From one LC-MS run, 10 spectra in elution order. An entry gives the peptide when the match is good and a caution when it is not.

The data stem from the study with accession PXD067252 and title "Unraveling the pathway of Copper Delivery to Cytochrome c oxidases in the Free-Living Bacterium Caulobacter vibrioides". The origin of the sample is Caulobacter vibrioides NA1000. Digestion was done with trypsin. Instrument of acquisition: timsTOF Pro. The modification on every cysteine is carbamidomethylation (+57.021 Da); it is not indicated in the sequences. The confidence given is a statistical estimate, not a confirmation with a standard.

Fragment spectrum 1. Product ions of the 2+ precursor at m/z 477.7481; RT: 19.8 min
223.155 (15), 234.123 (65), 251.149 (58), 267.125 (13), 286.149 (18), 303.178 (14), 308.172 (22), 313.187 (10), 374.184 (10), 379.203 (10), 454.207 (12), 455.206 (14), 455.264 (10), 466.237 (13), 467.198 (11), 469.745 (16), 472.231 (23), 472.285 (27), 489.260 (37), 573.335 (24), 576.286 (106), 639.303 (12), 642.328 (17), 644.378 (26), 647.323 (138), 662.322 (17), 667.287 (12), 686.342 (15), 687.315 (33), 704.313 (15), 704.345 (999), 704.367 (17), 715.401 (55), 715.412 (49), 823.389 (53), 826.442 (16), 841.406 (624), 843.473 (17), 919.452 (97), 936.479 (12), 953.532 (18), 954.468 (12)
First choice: IHGASWGAR
Reliability: confident
Alternatives: none close
Peak labels: 223.155 a2 | 251.149 b2 | 286.149 y3-NH3 | 303.178 y3 | 308.172 b3 | 379.203 b4 | 466.237 b5 | 472.231 y4-NH3 | 489.260 y4 | 576.286 y5 | 647.323 y6 | 686.342 y7-H2O | 687.315 y7-NH3 | 704.345 y7 | 823.389 y8-H2O | 841.406 y8

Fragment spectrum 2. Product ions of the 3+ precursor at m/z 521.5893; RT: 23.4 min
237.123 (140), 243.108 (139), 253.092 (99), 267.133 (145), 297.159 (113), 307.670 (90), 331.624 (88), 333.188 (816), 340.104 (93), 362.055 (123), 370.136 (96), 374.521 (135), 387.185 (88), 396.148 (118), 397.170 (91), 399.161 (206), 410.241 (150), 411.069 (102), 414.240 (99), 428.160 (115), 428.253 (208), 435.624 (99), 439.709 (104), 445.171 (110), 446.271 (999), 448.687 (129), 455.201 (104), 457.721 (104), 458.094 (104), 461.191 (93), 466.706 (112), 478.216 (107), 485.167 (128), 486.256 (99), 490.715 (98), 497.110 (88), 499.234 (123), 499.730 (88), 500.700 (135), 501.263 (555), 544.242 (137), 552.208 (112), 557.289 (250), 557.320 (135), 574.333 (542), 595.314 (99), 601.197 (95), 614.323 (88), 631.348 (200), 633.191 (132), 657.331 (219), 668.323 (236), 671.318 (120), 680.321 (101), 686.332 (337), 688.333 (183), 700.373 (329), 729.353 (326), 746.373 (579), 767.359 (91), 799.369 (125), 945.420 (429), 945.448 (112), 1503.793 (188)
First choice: ADKLEEMN(+0.98)GQISAR
Reliability: confident
Alternatives: none close
Peak labels: 297.159 b3-H2O | 307.670 y6-NH3 2+ | 333.188 y3 | 410.241 b4-H2O | 428.253 b4 | 446.271 y4 | 466.706 b8 2+ | 486.256 int DKLE | 557.289 b5 | 574.333 y5 | 614.323 y6-NH3 | 631.348 y6 | 668.323 b6-H2O | 680.321 y12-NH3 2+ | 686.332 b6 | 729.353 y7-NH3 | 746.373 y7 | 799.369 b7-H2O

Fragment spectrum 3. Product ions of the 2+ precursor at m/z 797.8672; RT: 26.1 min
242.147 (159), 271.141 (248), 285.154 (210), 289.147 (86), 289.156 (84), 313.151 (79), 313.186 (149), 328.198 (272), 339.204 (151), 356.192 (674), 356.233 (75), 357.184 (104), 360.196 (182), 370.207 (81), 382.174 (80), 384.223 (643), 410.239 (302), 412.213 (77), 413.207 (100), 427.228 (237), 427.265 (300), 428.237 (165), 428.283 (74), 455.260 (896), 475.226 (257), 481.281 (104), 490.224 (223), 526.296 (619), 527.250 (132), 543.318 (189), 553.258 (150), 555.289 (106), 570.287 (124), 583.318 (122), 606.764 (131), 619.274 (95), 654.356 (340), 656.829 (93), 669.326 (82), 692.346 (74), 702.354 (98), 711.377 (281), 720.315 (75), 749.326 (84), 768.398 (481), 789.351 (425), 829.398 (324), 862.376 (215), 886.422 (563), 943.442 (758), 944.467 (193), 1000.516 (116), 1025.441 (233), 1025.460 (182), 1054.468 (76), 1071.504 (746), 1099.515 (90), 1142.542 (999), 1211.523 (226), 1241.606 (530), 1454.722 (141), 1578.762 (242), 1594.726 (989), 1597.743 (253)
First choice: VGNLGEYCQVN(+0.98)ANR
Reliability: fairly confident
Alternatives: none close
Peak labels: 271.141 b3 | 360.196 y3 | 384.223 b4 | 475.226 y4 | 553.258 b6-NH3 | 570.287 b6 | 702.354 y6 | 789.351 prec-NH3 2+ | 862.376 y7 | 1025.441 y8 | 1211.523 y10 | 1594.726 prec

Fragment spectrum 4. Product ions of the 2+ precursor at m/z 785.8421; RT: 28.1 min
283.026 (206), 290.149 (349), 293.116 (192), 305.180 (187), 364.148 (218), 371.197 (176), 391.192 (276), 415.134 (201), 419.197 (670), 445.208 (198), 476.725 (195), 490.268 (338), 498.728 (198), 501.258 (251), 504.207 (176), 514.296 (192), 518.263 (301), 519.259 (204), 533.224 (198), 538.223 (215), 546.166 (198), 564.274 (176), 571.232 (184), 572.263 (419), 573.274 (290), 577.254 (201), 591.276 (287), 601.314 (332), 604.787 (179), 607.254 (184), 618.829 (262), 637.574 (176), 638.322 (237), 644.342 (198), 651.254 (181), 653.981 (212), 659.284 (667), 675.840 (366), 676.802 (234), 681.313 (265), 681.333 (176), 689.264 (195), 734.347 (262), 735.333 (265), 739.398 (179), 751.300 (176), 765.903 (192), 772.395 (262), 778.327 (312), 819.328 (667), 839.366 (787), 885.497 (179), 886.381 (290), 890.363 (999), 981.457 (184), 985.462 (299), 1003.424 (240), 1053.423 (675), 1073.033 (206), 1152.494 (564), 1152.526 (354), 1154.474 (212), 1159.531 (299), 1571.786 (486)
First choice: AFAEVYACADS(-18.01)QEK
Reliability: doubtful
Alternatives: AFAEVYACAD(-18.01)SQEK - doubtful; AFAEVYACADSQE(-18.01)K - doubtful
Peak labels (first sequence): 290.149 b3 | 419.197 b4 | 490.268 a5 | 518.263 b5 | 571.232 y5-NH3 | 676.802 y12 2+ | 681.333 b6 | 734.347 b7-H2O | 819.328 y7 | 890.363 y8 | 1053.423 y9 | 1152.494 y10

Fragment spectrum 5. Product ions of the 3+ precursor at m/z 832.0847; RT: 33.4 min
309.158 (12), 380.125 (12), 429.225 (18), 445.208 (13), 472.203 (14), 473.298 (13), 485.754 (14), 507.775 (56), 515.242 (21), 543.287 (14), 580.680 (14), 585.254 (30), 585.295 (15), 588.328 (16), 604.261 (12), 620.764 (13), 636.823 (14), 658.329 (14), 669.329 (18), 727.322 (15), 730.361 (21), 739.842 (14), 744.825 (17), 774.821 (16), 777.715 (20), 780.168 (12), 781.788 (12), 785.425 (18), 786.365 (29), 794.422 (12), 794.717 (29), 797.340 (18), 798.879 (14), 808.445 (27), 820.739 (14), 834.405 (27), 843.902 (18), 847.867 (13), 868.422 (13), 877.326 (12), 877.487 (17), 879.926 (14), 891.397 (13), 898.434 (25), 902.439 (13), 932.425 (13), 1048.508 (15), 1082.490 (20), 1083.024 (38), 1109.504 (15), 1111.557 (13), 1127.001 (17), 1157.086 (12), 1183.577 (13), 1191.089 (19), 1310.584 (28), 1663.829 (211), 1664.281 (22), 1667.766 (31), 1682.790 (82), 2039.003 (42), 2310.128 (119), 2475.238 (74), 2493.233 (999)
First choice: LASGQQLISHGSGGDAHAAFDAALAK as its M+1 isotope
Reliability: leaning
Alternatives: none close
Peak labels: 473.298 y5 | 507.775 y10 2+ | 543.287 y11 2+ | 585.295 b6 | 588.328 y6 | 794.422 b8-NH3 | 877.487 y9 | 879.926 b19 2+ | 898.434 y19 2+ | 1083.024 y22 2+ | 1111.557 y23 2+ | 1183.577 y12-NH3 | 1682.790 y18 | 2493.233 prec

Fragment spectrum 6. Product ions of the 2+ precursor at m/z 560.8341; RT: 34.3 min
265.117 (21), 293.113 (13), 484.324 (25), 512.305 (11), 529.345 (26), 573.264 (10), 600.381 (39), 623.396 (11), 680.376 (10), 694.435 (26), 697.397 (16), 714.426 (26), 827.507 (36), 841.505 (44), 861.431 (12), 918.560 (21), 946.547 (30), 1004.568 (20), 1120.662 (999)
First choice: VYFARPVLR
Reliability: fairly confident
Alternatives: none close
Peak labels: 484.324 y4 | 623.396 y5-NH3 | 694.435 y6-NH3 | 841.505 y7-NH3 | 918.560 a8 | 946.547 b8 | 1004.568 y8-NH3 | 1120.662 prec

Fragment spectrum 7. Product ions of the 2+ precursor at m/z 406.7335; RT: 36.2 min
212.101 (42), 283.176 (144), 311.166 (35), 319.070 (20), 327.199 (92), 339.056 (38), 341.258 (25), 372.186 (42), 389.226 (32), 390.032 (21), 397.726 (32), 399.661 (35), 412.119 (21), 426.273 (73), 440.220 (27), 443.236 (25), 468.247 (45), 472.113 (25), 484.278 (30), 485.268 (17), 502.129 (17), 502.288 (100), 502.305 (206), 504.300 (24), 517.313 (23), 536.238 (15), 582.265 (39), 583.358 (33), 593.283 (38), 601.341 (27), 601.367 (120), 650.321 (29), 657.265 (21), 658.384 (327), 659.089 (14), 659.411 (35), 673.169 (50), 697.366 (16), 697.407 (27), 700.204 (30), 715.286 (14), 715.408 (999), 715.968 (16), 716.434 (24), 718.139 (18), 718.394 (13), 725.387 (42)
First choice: PGGVLVDR
Reliability: fairly confident
Alternatives: none close
Peak labels: 212.101 b3 | 283.176 a4 | 311.166 b4 | 327.199 int GGVL | 372.186 y3-NH3 | 397.726 prec-H2O 2+ | 484.278 y4-H2O | 485.268 y4-NH3 | 502.305 y4 | 583.358 y5-H2O | 601.367 y5 | 658.384 y6 | 697.407 y7-H2O | 715.408 y7

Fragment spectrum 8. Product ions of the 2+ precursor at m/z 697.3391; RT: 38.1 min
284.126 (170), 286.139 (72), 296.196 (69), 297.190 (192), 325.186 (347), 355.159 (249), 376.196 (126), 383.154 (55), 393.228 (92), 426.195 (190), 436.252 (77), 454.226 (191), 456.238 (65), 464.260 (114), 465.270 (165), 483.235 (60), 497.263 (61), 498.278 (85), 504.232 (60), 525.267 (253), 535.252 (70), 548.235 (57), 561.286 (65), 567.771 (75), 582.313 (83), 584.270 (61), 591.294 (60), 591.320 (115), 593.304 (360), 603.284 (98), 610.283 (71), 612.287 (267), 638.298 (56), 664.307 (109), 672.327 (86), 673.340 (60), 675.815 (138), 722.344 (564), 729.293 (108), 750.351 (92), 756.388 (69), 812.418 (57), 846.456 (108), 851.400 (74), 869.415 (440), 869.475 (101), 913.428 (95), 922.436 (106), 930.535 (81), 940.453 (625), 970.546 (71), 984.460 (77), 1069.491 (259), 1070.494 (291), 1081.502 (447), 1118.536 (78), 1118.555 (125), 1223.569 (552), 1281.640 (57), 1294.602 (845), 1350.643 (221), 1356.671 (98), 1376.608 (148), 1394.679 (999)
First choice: VAT(-18.01)AEAFEEAFAR
Reliability: fairly confident
Alternatives: none close
Peak labels: 284.126 int T(-18.01)AE | 297.190 a4 | 325.186 b4 | 355.159 int AT(-18.01)AE | 376.196 y3-NH3 | 393.228 y3 | 454.226 b5 | 464.260 y4 | 525.267 b6 | 535.252 y9 2+ | 593.304 y5 | 603.284 y11-H2O 2+ | 612.287 y11 2+ | 672.327 b7 | 722.344 y6 | 851.400 y7-H2O | 869.415 y7 | 922.436 y8-H2O | 940.453 y8 | 1069.491 y9 | 1070.494 y9 isotope | 1223.569 y11 | 1294.602 y12

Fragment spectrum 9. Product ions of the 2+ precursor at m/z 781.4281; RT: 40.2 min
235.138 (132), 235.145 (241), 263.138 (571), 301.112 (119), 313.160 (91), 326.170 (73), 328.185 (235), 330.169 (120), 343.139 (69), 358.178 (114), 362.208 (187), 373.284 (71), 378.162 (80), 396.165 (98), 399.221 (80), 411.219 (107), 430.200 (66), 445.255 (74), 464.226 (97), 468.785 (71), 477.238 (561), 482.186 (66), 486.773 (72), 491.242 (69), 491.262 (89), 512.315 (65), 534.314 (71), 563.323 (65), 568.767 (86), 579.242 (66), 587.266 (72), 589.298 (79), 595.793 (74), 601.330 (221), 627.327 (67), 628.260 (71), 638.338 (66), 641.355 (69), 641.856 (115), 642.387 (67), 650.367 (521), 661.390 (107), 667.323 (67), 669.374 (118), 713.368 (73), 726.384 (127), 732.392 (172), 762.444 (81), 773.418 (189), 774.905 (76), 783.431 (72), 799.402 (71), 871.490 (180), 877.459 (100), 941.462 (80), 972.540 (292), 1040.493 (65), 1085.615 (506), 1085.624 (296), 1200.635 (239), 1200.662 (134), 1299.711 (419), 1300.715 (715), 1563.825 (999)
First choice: VYVDLTQTS(-18.01)AELLK
Reliability: tentative
Alternatives: VYVDLTQTSAE(-18.01)LLK - doubtful; VYVDLTQT(-18.01)SAELLK - doubtful
Peak labels (first sequence): 235.145 a2 | 263.138 b2 | 328.185 int VDL | 330.169 int DLT | 362.208 b3 | 373.284 y3 | 477.238 b4 | 486.773 y9 2+ | 534.314 y10-H2O 2+ | 641.355 y12-H2O 2+ | 641.856 y12-NH3 2+ | 642.387 y6 | 650.367 y12 2+ | 871.490 y8 | 972.540 y9 | 1085.624 y10 | 1200.635 y11 | 1299.711 y12

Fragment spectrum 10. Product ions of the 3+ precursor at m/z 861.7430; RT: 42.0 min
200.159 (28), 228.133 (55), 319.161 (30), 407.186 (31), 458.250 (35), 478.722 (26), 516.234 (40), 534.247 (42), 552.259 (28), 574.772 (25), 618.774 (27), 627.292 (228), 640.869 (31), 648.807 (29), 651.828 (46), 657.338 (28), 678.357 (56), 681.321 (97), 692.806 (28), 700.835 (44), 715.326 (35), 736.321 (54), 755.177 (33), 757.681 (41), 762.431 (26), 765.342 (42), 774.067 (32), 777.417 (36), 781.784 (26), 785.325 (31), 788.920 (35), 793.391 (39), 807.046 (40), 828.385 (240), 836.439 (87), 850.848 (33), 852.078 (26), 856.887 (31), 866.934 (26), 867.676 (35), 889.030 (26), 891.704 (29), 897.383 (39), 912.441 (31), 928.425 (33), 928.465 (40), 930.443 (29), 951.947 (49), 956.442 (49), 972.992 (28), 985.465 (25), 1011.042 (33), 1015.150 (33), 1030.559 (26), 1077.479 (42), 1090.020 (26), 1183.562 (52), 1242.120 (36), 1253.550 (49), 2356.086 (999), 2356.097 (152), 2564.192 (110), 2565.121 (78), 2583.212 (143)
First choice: NLPTGTIHADYFPDNVFFQSN(+0.98)GK
Reliability: doubtful
Alternatives: none close
Peak labels: 228.133 b2 | 319.161 y3 | 516.234 y5-H2O | 534.247 y5 | 618.774 y11-NH3 2+ | 627.292 y11 2+ | 681.321 y6 | 700.835 y12 2+ | 828.385 y7 | 951.947 b17 2+ | 1183.562 b11 | 2356.086 y21 | 2583.212 prec